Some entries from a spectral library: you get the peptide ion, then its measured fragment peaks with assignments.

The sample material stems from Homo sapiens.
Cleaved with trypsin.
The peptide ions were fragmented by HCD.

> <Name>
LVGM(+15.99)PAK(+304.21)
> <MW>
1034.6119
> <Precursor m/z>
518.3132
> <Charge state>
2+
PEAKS
Mz:124.04, int:0.29
Mz:136.08, int:0.02
Mz:141.07, int:0.02
Mz:141.10, int:0.05, annotation:PA-CO internal
Mz:157.10, int:0.03, annotation:VG internal
Mz:158.09, int:0.02
Mz:167.08, int:0.02
Mz:169.10, int:0.03, annotation:PA internal
Mz:175.12, int:0.06
Mz:181.10, int:0.01
Mz:185.16, int:0.31, annotation:a2
Mz:188.04, int:0.13
Mz:195.15, int:0.01, annotation:b2-H2O
Mz:199.11, int:0.02
Mz:201.10, int:0.02
Mz:205.06, int:0.10, annotation:GM(+15.99) internal
Mz:213.09, int:0.01
Mz:213.16, int:0.17, annotation:b2
Mz:223.18, int:0.02
Mz:227.84, int:0.02
Mz:230.17, int:0.04
Mz:233.18, int:0.01
Mz:240.13, int:0.02
Mz:251.17, int:0.02
Mz:270.18, int:0.43, annotation:b3
Mz:304.13, int:0.05, annotation:VGM(+15.99) internal
Mz:305.21, int:0.04, annotation:cleaved tag
Mz:310.21, int:0.24
Mz:315.20, int:0.02
Mz:318.15, int:0.01
Mz:323.22, int:0.04
Mz:325.22, int:0.04
Mz:332.13, int:0.03
Mz:351.73, int:0.02, annotation:y4-CH4SO++
Mz:353.22, int:0.02, annotation:b4-CH4SO
Mz:369.22, int:0.02
Mz:380.24, int:0.04
Mz:383.73, int:0.02, annotation:y4++
Mz:388.29, int:0.03
Mz:417.22, int:0.05, annotation:b4
Mz:429.77, int:0.01
Mz:451.32, int:0.29, annotation:y1
Mz:469.26, int:0.03
Mz:486.31, int:0.08, annotation:parent-CH4SO++
Mz:493.54, int:0.01
Mz:493.79, int:0.01
Mz:521.31, int:0.01, annotation:b6-CH4SO
Mz:522.36, int:0.22, annotation:y2
Mz:532.34, int:0.02
Mz:601.40, int:0.02, annotation:y3-H2O
Mz:618.41, int:0.01
Mz:619.41, int:1.00, annotation:y3
Mz:702.45, int:0.01, annotation:y4-CH4SO
Mz:759.47, int:0.07, annotation:y5-CH4SO
Mz:823.47, int:0.04, annotation:y5
//
Match confidence: near certain, 98%

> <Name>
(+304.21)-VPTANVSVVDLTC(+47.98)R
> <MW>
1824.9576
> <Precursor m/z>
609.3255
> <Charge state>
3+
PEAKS
Mz:141.10, int:0.02
Mz:157.11, int:0.02, annotation:y1-H2O
Mz:158.09, int:0.05, annotation:y1-NH3
Mz:159.11, int:0.08, annotation:VS-CO internal
Mz:169.10, int:0.03, annotation:VS-H2O internal
Mz:171.08, int:0.07
Mz:171.11, int:0.03, annotation:PT-CO internal
Mz:171.15, int:0.02
Mz:173.13, int:0.03
Mz:175.12, int:1.00, annotation:y1
Mz:176.12, int:0.01
Mz:181.10, int:0.05, annotation:PT-H2O internal
Mz:186.09, int:0.07, annotation:AN internal
Mz:186.12, int:0.04, annotation:NV-CO internal
Mz:187.11, int:0.05, annotation:VS internal
Mz:199.07, int:0.23
Mz:199.11, int:0.02, annotation:PT internal
Mz:201.12, int:0.04
Mz:214.12, int:0.02, annotation:NV internal
Mz:227.84, int:0.04
Mz:227.85, int:0.01
Mz:230.17, int:0.03
Mz:233.18, int:0.02
Mz:240.13, int:0.02
Mz:244.14, int:0.04
Mz:266.11, int:0.02
Mz:266.15, int:0.03
Mz:268.16, int:0.01
Mz:272.16, int:0.02
Mz:278.69, int:0.04
Mz:283.14, int:0.04
Mz:284.16, int:0.07
Mz:292.69, int:0.04
Mz:301.69, int:0.02
Mz:305.21, int:0.11, annotation:cleaved tag
Mz:312.15, int:0.11
Mz:314.21, int:0.03
Mz:326.11, int:0.42, annotation:y2
Mz:328.21, int:0.08
Mz:337.15, int:0.02
Mz:345.19, int:0.05
Mz:363.17, int:0.02
Mz:376.29, int:0.17, annotation:a1
Mz:381.18, int:0.30
Mz:384.19, int:0.05, annotation:PTAN internal
Mz:385.23, int:0.03
Mz:388.29, int:0.01
Mz:394.23, int:0.02
Mz:399.19, int:0.10
Mz:403.28, int:0.02
Mz:404.28, int:0.85, annotation:b1
Mz:409.15, int:0.03, annotation:y3-H2O
Mz:427.16, int:0.30, annotation:y3
Mz:437.14, int:0.02
Mz:443.77, int:0.02
Mz:451.32, int:0.23
Mz:458.27, int:0.02
Mz:466.26, int:0.02
Mz:469.77, int:0.01
Mz:478.28, int:0.02
Mz:478.77, int:0.02
Mz:494.26, int:0.10
Mz:501.34, int:0.02, annotation:b2
Mz:512.27, int:0.03
Mz:522.23, int:0.02, annotation:y4-H2O
Mz:535.25, int:0.01
Mz:540.24, int:0.13, annotation:y4
Mz:550.23, int:0.01
Mz:558.36, int:0.03
Mz:564.40, int:0.16
Mz:573.30, int:0.03
Mz:574.39, int:0.02, annotation:a3
Mz:583.31, int:0.06
Mz:584.37, int:0.16, annotation:b3-H2O
Mz:602.38, int:0.26, annotation:b3
Mz:620.23, int:0.02
Mz:629.39, int:0.01
Mz:635.44, int:0.17
Mz:637.26, int:0.04, annotation:y5-H2O
Mz:645.42, int:0.03, annotation:a4
Mz:655.27, int:0.17, annotation:y5
Mz:655.41, int:0.04, annotation:b4-H2O
Mz:665.25, int:0.01
Mz:672.36, int:0.01
Mz:673.42, int:0.29, annotation:b4
Mz:706.48, int:0.15
Mz:735.36, int:0.01
Mz:736.33, int:0.03, annotation:y6-H2O
Mz:754.34, int:0.14, annotation:y6
Mz:759.47, int:0.03, annotation:a5
Mz:787.46, int:0.35, annotation:b5
Mz:819.56, int:0.03
Mz:853.40, int:0.01, annotation:y7
Mz:854.41, int:0.01, annotation:y7 isotope
Mz:858.47, int:0.02
Mz:886.53, int:0.01, annotation:b6
Mz:906.59, int:0.03
Mz:938.52, int:0.02
Mz:940.44, int:0.03, annotation:y8
Mz:955.55, int:0.04, annotation:b7-H2O
//
Match confidence: very likely, 90%

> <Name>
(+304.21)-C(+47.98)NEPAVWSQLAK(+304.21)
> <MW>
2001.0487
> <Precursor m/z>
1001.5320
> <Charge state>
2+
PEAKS
Mz:120.08, int:0.03
Mz:136.08, int:0.03
Mz:138.05, int:0.04
Mz:141.10, int:0.02
Mz:143.12, int:0.01
Mz:144.98, int:0.01
Mz:155.08, int:0.01
Mz:159.09, int:0.02, annotation:W immonium
Mz:167.08, int:0.01
Mz:168.06, int:0.01
Mz:169.10, int:0.04
Mz:174.15, int:0.01
Mz:175.12, int:0.01
Mz:179.17, int:0.01
Mz:183.15, int:0.01
Mz:190.05, int:0.02
Mz:199.11, int:0.01
Mz:204.09, int:0.02
Mz:216.10, int:0.02
Mz:227.10, int:0.01
Mz:227.84, int:0.02
Mz:227.84, int:0.05
Mz:230.17, int:0.06
Mz:232.18, int:0.02
Mz:233.18, int:0.02
Mz:248.19, int:0.01
Mz:268.16, int:0.02, annotation:PAV internal
Mz:305.21, int:0.23, annotation:cleaved tag
Mz:323.22, int:0.03
Mz:347.25, int:0.02
Mz:348.26, int:1.00
Mz:351.20, int:0.01
Mz:374.23, int:0.16
Mz:388.29, int:0.03
Mz:418.30, int:0.01
Mz:443.26, int:0.01
Mz:451.32, int:0.20, annotation:y1
Mz:454.24, int:0.01, annotation:PAVW internal
Mz:456.21, int:0.16, annotation:b1
Mz:460.28, int:0.03
Mz:487.26, int:0.01
Mz:488.28, int:0.39
Mz:522.36, int:0.17, annotation:y2
Mz:542.25, int:0.05, annotation:a2
Mz:570.25, int:0.33, annotation:b2
Mz:589.32, int:0.01
Mz:600.29, int:0.03
Mz:617.32, int:0.04
Mz:635.44, int:0.11, annotation:y3
Mz:654.27, int:0.02
Mz:669.33, int:0.01, annotation:PAVWSQ internal
Mz:671.30, int:0.03, annotation:a3
Mz:682.26, int:0.03, annotation:b3-NH3
Mz:699.29, int:0.28, annotation:b3
Mz:746.47, int:0.02, annotation:y4-NH3
Mz:751.32, int:0.02
Mz:763.50, int:0.05, annotation:y4
Mz:783.42, int:0.01
Mz:796.34, int:0.01, annotation:b4
Mz:850.35, int:0.02, annotation:b5-NH3
Mz:850.53, int:0.13, annotation:y5
Mz:867.38, int:0.01, annotation:b5
Mz:922.43, int:0.01
Mz:952.53, int:0.03
Mz:1019.59, int:0.01, annotation:y6-NH3
Mz:1036.61, int:0.13, annotation:y6
Mz:1037.61, int:0.15, annotation:y6 isotope
Mz:1135.68, int:0.02, annotation:y7
Mz:1136.68, int:0.04
Mz:1149.65, int:0.01
Mz:1207.71, int:0.02
Mz:1286.76, int:0.02
Mz:1287.74, int:0.01
Mz:1303.76, int:0.16, annotation:y9
Mz:1304.77, int:0.35
Mz:1414.80, int:0.01, annotation:y10-H2O
Mz:1415.79, int:0.02
Mz:1432.81, int:0.02, annotation:y10
Mz:1433.81, int:0.07
Mz:1529.83, int:0.01, annotation:y11-NH3
Mz:1530.82, int:0.01
Mz:1546.84, int:0.01, annotation:y11
Mz:1547.85, int:0.06
//
Match confidence: very likely, 90%

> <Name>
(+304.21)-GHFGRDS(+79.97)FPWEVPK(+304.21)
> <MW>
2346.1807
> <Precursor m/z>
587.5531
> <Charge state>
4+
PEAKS
Mz:120.08, int:0.31, annotation:F immonium
Mz:136.08, int:0.08
Mz:136.09, int:0.02
Mz:159.09, int:0.05, annotation:W immonium
Mz:164.08, int:0.02
Mz:175.12, int:0.02
Mz:183.11, int:0.02
Mz:201.12, int:0.02
Mz:227.84, int:0.03
Mz:227.85, int:0.05
Mz:230.17, int:0.07
Mz:232.18, int:0.02
Mz:233.18, int:0.03
Mz:236.15, int:0.03
Mz:243.04, int:0.05
Mz:250.15, int:0.02, annotation:b2++
Mz:256.14, int:0.06, annotation:PW-CO internal
Mz:274.19, int:0.03
Mz:274.69, int:0.44, annotation:y2++
Mz:284.14, int:0.05, annotation:PW internal
Mz:300.06, int:0.13
Mz:305.21, int:0.10, annotation:cleaved tag
Mz:314.15, int:0.02
Mz:323.22, int:0.04
Mz:348.52, int:0.07
Mz:362.23, int:0.04, annotation:b1
Mz:388.21, int:0.06
Mz:388.29, int:0.09
Mz:397.20, int:0.02
Mz:397.54, int:0.13
Mz:405.31, int:0.02
Mz:413.18, int:0.04, annotation:PWE internal
Mz:419.14, int:0.05
Mz:429.89, int:0.02
Mz:430.22, int:0.02
Mz:430.24, int:0.02, annotation:b5++
Mz:440.28, int:0.10
Mz:450.32, int:0.03
Mz:451.32, int:0.51, annotation:y1
Mz:461.30, int:0.02
Mz:462.55, int:0.02, annotation:b9+++
Mz:471.30, int:0.02, annotation:a2
Mz:480.28, int:0.02
Mz:482.58, int:0.04
Mz:487.76, int:0.12, annotation:b6++
Mz:496.27, int:0.02
Mz:499.29, int:0.04, annotation:b2
Mz:508.34, int:0.09
Mz:513.76, int:0.02
Mz:515.24, int:0.08
Mz:517.11, int:0.03
Mz:522.27, int:0.32, annotation:b7-H3PO4++
Mz:524.58, int:0.03, annotation:b10+++
Mz:534.93, int:0.03
Mz:545.11, int:0.02
Mz:545.24, int:0.02
Mz:547.37, int:0.07
Mz:548.37, int:1.00, annotation:y2
Mz:552.34, int:0.07
Mz:564.40, int:0.02
Mz:567.59, int:0.02, annotation:b11+++
Mz:581.30, int:0.02
Mz:581.81, int:0.16
Mz:595.30, int:0.03
Mz:595.80, int:0.55, annotation:b8-H3PO4++
Mz:608.88, int:0.02
Mz:630.79, int:0.02
Mz:636.40, int:0.02
Mz:644.33, int:0.04, annotation:b9-H3PO4++
Mz:644.79, int:0.03, annotation:b8++
Mz:647.44, int:0.04, annotation:y3
Mz:653.33, int:0.02
Mz:671.40, int:0.02
Mz:672.84, int:0.03
Mz:683.32, int:0.07
Mz:693.32, int:0.02, annotation:b9++
Mz:721.83, int:0.02
Mz:723.37, int:0.11
Mz:737.37, int:0.11, annotation:b10-H3PO4++
Mz:746.37, int:0.02
Mz:772.36, int:0.08
Mz:786.35, int:0.14, annotation:b10++
Mz:787.89, int:0.09
Mz:792.88, int:0.03
Mz:796.90, int:0.03
Mz:801.89, int:0.24, annotation:b11-H3PO4++
Mz:810.90, int:0.05
Mz:820.39, int:0.02
Mz:836.88, int:0.04
Mz:837.43, int:0.03
Mz:850.88, int:0.20, annotation:b11++
Mz:851.42, int:0.03, annotation:y11++
Mz:883.39, int:0.02
Mz:897.54, int:0.02
Mz:1008.48, int:0.02
Mz:1043.53, int:0.03, annotation:b7-H3PO4
Mz:1190.60, int:0.02, annotation:b8-H3PO4
Mz:1414.64, int:0.02
Mz:1442.64, int:0.02
Mz:1448.66, int:0.02
//
Match confidence: near certain, 99%

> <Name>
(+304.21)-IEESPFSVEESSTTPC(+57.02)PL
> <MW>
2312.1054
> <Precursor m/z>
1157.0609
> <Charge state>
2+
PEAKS
Mz:120.08, int:0.07, annotation:F immonium
Mz:124.49, int:0.04
Mz:136.08, int:0.05
Mz:138.05, int:0.49
Mz:141.10, int:0.03
Mz:143.08, int:0.04
Mz:144.07, int:0.04
Mz:155.08, int:0.05
Mz:158.09, int:0.03
Mz:159.11, int:0.05
Mz:163.11, int:0.03
Mz:167.08, int:0.07
Mz:168.07, int:0.13
Mz:169.13, int:0.11
Mz:171.06, int:0.03
Mz:171.11, int:0.03
Mz:175.12, int:0.06
Mz:179.17, int:0.03
Mz:181.10, int:0.04
Mz:183.15, int:0.06
Mz:185.09, int:0.10
Mz:186.08, int:0.10
Mz:186.09, int:0.04
Mz:188.93, int:0.04
Mz:197.13, int:0.04
Mz:202.08, int:0.04
Mz:204.09, int:0.22
Mz:217.13, int:0.05
Mz:217.73, int:0.03
Mz:227.84, int:0.42
Mz:227.85, int:0.20
Mz:229.15, int:0.87, annotation:y2
Mz:230.10, int:0.33
Mz:230.17, int:0.11
Mz:233.18, int:0.06
Mz:240.10, int:0.04
Mz:241.06, int:0.05
Mz:254.11, int:0.03
Mz:258.09, int:1.00
Mz:274.09, int:0.05
Mz:305.21, int:0.17, annotation:cleaved tag
Mz:314.15, int:0.08
Mz:315.16, int:0.05
Mz:323.23, int:0.09
Mz:351.16, int:0.03
Mz:366.14, int:0.06
Mz:371.17, int:0.05, annotation:y3-H2O
Mz:389.18, int:0.13, annotation:y3
Mz:390.30, int:0.08, annotation:a1
Mz:418.30, int:0.17, annotation:b1
Mz:450.77, int:0.03
Mz:451.32, int:0.11
Mz:486.24, int:0.32, annotation:y4
Mz:516.09, int:0.03
Mz:538.78, int:0.07
Mz:543.26, int:0.03
Mz:547.34, int:0.12, annotation:b2
Mz:548.29, int:0.05
Mz:587.28, int:0.07, annotation:y5
Mz:588.32, int:0.08
Mz:599.23, int:0.03
Mz:629.26, int:0.03
Mz:648.39, int:0.06, annotation:a3
Mz:675.92, int:0.03
Mz:676.38, int:0.22, annotation:b3
Mz:708.97, int:0.04
Mz:735.42, int:0.04, annotation:a4
Mz:744.93, int:0.04
Mz:745.40, int:0.08, annotation:b4-H2O
Mz:763.41, int:0.50, annotation:b4
Mz:793.45, int:0.09
Mz:804.55, int:0.03
Mz:860.47, int:0.04, annotation:b5
Mz:860.68, int:0.03
Mz:979.54, int:0.06, annotation:a6
Mz:995.51, int:0.03
Mz:1005.14, int:0.03
Mz:1007.53, int:0.12, annotation:b6
Mz:1016.54, int:0.03
Mz:1049.05, int:0.05
Mz:1076.56, int:0.08, annotation:b7-H2O
Mz:1077.56, int:0.10, annotation:b7-H2O isotope
Mz:1094.56, int:0.14, annotation:b7
Mz:1175.62, int:0.06, annotation:b8-H2O
Mz:1193.64, int:0.11, annotation:b8
Mz:1194.64, int:0.12, annotation:b8 isotope
Mz:1276.53, int:0.03
Mz:1309.61, int:0.04
Mz:1323.68, int:0.13
Mz:1451.72, int:0.05, annotation:b10
Mz:1452.72, int:0.11
Mz:1539.76, int:0.06
Mz:1585.90, int:0.04
Mz:1626.78, int:0.04
Mz:1668.93, int:0.04
Mz:1691.81, int:0.04
Mz:1709.82, int:0.05
Mz:1784.85, int:0.04
Mz:1810.87, int:0.08
Mz:1828.88, int:0.10
//
Match confidence: near certain, 99%

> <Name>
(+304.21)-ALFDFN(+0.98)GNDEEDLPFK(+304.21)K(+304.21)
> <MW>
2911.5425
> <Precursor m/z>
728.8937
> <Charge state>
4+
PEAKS
Mz:120.08, int:0.85, annotation:F immonium
Mz:136.08, int:0.02
Mz:145.06, int:0.03, annotation:N(+0.98)G-CO internal
Mz:159.09, int:0.03
Mz:172.07, int:0.02, annotation:GN internal
Mz:173.06, int:0.03, annotation:N(+0.98)G internal
Mz:181.06, int:0.02
Mz:185.06, int:0.03
Mz:201.12, int:0.02
Mz:217.08, int:0.03, annotation:DE-CO internal
Mz:217.10, int:0.02
Mz:217.13, int:0.05, annotation:PF-CO internal
Mz:227.84, int:0.02
Mz:227.84, int:0.14
Mz:230.08, int:0.04, annotation:ND internal
Mz:230.17, int:0.08
Mz:232.18, int:0.02
Mz:233.18, int:0.04
Mz:235.11, int:0.05, annotation:FD-CO internal
Mz:241.08, int:0.04
Mz:245.08, int:0.07, annotation:DE internal
Mz:245.13, int:0.02, annotation:PF internal
Mz:263.10, int:0.07, annotation:FD internal
Mz:269.09, int:0.03
Mz:287.10, int:0.07, annotation:N(+0.98)GN internal
Mz:305.21, int:0.10, annotation:cleaved tag
Mz:348.26, int:0.08, annotation:a1
Mz:356.11, int:0.04, annotation:DEE-H2O internal
Mz:359.12, int:0.02, annotation:NDE internal
Mz:367.09, int:0.02
Mz:374.12, int:0.03, annotation:DEE internal
Mz:376.19, int:0.02, annotation:LFD internal
Mz:376.25, int:0.31, annotation:b1
Mz:384.11, int:0.02
Mz:385.10, int:0.04
Mz:388.29, int:0.06
Mz:402.12, int:0.09, annotation:N(+0.98)GND internal
Mz:441.81, int:0.02
Mz:442.31, int:0.11, annotation:y2++
Mz:451.32, int:0.20, annotation:y1
Mz:461.34, int:0.05, annotation:a2
Mz:468.13, int:0.02
Mz:486.14, int:0.02
Mz:489.14, int:0.03, annotation:DEED internal
Mz:489.33, int:0.43, annotation:b2
Mz:505.33, int:0.04
Mz:514.14, int:0.02
Mz:515.34, int:0.02
Mz:515.85, int:0.12, annotation:y3++
Mz:549.19, int:0.02
Mz:563.87, int:0.04
Mz:564.37, int:1.00, annotation:y4++
Mz:588.36, int:0.02
Mz:608.41, int:0.04, annotation:a3
Mz:618.41, int:0.06
Mz:620.92, int:0.15, annotation:y5++
Mz:622.37, int:0.02
Mz:624.87, int:0.02
Mz:625.17, int:0.02
Mz:636.40, int:0.22, annotation:b3
Mz:641.31, int:0.02
Mz:641.81, int:0.02
Mz:663.98, int:0.02
Mz:677.43, int:0.04, annotation:PFK(+304.21) internal
Mz:678.43, int:0.13, annotation:y6++
Mz:696.33, int:0.03
Mz:696.64, int:0.02
Mz:716.46, int:0.02
Mz:723.48, int:0.02
Mz:733.94, int:0.02, annotation:y7-H2O++
Mz:742.95, int:0.10, annotation:y7++
Mz:743.45, int:0.11, annotation:y7++ isotope
Mz:750.43, int:0.03
Mz:751.43, int:0.79, annotation:b4
Mz:757.22, int:0.02
Mz:775.23, int:0.02
Mz:798.47, int:0.04, annotation:y8-H2O++
Mz:807.47, int:0.08, annotation:y8++
Mz:864.98, int:0.05, annotation:y9++
Mz:870.50, int:0.06, annotation:a5
Mz:876.57, int:0.02
Mz:898.50, int:0.28, annotation:b5
Mz:898.58, int:0.02
Mz:922.00, int:0.02, annotation:y10++
Mz:950.52, int:0.02, annotation:y11++
Mz:965.61, int:0.04
Mz:966.61, int:0.07
Mz:967.60, int:0.11
Mz:970.61, int:0.06
Mz:971.62, int:0.07
Mz:972.62, int:0.11
Mz:999.52, int:0.03, annotation:y12-NH3++
Mz:1008.53, int:0.04
Mz:1013.52, int:0.06, annotation:b6
Mz:1070.54, int:0.05, annotation:b7
Mz:1127.74, int:0.04, annotation:y4
Mz:1184.59, int:0.03, annotation:b8
Mz:1195.71, int:0.02
Mz:1299.61, int:0.02, annotation:b9
Mz:1672.72, int:0.03, annotation:b12
//
Match confidence: near certain, 99%